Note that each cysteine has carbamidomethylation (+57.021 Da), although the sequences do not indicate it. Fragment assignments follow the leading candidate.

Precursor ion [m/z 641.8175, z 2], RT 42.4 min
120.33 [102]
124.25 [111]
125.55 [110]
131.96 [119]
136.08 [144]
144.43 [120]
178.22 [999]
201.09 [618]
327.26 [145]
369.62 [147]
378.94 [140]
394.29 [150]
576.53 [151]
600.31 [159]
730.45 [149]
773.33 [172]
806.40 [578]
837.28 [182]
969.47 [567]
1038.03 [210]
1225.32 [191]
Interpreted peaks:
y7+: 806.40
y8+ +Y: 969.47
b2+ +AE: 201.09
imm(Y): 136.08
Candidate peptides:
* AELYSSINETR	90%
Mods: none | Monoisotopic mass: 1281.6201 Da | Intensity explained: 36% | Bond coverage: 3 of 10 | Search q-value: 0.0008 | Source protein: Allantoicase domain-containing protein (PBANKA_0213200, A0A509ACR6) | Species: Plasmodium berghei

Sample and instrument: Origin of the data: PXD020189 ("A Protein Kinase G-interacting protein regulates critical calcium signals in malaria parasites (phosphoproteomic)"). organism=Plasmodium berghei ANKA. Recorded for this sample: strain: ANKA. The enzyme used for digestion was trypsin. Instrument: Orbitrap Fusion Lumos.